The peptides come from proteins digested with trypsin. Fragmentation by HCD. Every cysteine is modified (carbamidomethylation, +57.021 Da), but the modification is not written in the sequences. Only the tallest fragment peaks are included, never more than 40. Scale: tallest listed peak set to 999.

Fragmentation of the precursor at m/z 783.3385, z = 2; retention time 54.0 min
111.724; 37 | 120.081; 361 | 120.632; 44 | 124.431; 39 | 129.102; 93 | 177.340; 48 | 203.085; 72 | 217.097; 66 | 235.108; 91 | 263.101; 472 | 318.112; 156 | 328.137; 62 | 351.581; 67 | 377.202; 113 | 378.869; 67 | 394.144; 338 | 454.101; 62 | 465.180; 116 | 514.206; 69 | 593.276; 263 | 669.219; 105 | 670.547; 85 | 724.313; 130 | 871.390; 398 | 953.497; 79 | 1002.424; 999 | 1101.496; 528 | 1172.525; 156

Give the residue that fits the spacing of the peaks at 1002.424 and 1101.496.
A residue mass of 99.068, that of valine (V), matches the observed gap of 99.072.

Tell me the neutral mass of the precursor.
The calculation (m/z − 1.00728) × 2 returns 1564.662 Da.

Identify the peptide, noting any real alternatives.
- FDMAVMFMSETEK	99%

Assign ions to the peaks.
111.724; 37 n/a | 120.081; 361 imm(F) | 120.632; 44 n/a | 124.431; 39 n/a | 129.102; 93 y1-H2O | 177.340; 48 n/a | 203.085; 72 int. MA | 217.097; 66 n/a | 235.108; 91 a2 | 263.101; 472 b2 | 318.112; 156 int. DMA | 328.137; 62 n/a | 351.581; 67 n/a | 377.202; 113 y3 | 378.869; 67 n/a | 394.144; 338 b3 | 454.101; 62 n/a | 465.180; 116 b4 | 514.206; 69 n/a | 593.276; 263 y5 | 669.219; 105 n/a | 670.547; 85 n/a | 724.313; 130 y6 | 871.390; 398 y7 | 953.497; 79 n/a | 1002.424; 999 y8 | 1101.496; 528 y9 | 1172.525; 156 y10

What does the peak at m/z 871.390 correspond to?
The identity of the m/z 871.390 peak is y7: the last 7 residues (FMSETEK), charge 1+.

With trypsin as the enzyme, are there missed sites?
No missed cleavages.